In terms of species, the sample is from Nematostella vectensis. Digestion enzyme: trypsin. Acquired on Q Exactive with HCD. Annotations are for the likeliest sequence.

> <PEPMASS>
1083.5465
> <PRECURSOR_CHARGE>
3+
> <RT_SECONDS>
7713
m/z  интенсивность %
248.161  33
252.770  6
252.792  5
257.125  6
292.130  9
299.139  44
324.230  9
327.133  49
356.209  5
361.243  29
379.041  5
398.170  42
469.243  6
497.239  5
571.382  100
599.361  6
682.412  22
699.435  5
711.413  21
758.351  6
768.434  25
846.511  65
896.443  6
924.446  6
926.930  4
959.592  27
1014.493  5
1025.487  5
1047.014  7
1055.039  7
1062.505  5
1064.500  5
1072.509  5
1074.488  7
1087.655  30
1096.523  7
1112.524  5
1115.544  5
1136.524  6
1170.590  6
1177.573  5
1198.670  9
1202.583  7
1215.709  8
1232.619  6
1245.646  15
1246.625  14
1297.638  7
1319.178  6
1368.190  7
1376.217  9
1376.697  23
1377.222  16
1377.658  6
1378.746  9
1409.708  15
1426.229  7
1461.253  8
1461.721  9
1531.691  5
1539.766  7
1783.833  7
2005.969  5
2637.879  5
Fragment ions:
y2 +TK	248.161
y3 +I	361.243
y5 +PI	571.382
y6 +Q	699.435
y7 +F	846.511
y8 +I	959.592
y9 +Q	1087.655
y10 +Q	1215.709
y21 2+	1245.646
y22 2+ +F	1319.178
y23 2+ +N	1376.217
y25 2+ +AV	1461.253
b2 +YY	327.133
b3 +A	398.170
b4 +V	497.239
b6 +NF	758.351
b12	1409.708
y6-NH3	682.412
y10-NH3	1198.670
b16-NH3 2+	926.930
b19-NH3 2+	1136.524
a2	299.139
a4	469.243
int. QQ	257.125
int. YQ	292.130
int. PII	324.230
Rank 1: YYAVNFPLRDGIEDESYQQIFQPIITK selected as M+1, 70%; alternatively YYAVN(deam)FPLRDGIEDESYQQIFQPIITK, 20%
A deamidated peptide is hard to tell from a heavier isotope of the unmodified one.
Protein match: histone deacetylase (NEMVEDRAFT_v1g79092, A7RFA3) | Position in protein: 222-248 | Species: Nematostella vectensis